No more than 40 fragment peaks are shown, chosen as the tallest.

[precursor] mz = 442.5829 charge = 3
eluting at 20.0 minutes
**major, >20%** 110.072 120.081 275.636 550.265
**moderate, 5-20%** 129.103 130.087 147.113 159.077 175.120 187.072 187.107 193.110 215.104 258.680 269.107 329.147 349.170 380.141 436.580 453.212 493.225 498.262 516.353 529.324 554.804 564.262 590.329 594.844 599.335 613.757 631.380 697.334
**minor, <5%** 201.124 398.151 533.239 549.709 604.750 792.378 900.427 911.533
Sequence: EMHIALDLQKK
Certainty: fairly high
Alternative assignments: none close
Monoisotopic mass: 1324.7173 Da; Precursor mass error: +7.2 ppm; Explained intensity: 25%; Bonds covered: 4 of 10; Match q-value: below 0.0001; From protein: Damage-control phosphatase ARMT1-like metal-binding domain-containing protein (DVU_1887, Q72AV3); Taxon: Nitratidesulfovibrio vulgaris; Observed mass: 1324.727 Da; Order not shown by the fragments: E1-H3, I4-L6, L8-K10
Peak identities: immonium H (110.072), y1-18 (129.103), y1-17 (130.087), y1 (147.113), y4^2 (258.680), b3-18 (380.141), b3 (398.151), prec-18^3 (436.580), b4-18 (493.225), y4 (516.353), b5-18 (564.262), y10-17^2 (590.329), y5 (631.380), b7-18 (792.378)

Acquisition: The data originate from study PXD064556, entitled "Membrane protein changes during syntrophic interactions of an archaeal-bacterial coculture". Species listed for the study: Nitratidesulfovibrio vulgaris str. Hildenborough and Methanococcus maripaludis S2. Experimental condition: material: whole cells; medium: CCMA medium, anaerobic, 37 °C; time: stationary phase. Protein digestion was performed with trypsin. Which instrument and fragmentation? Orbitrap Exploris 480 and HCD.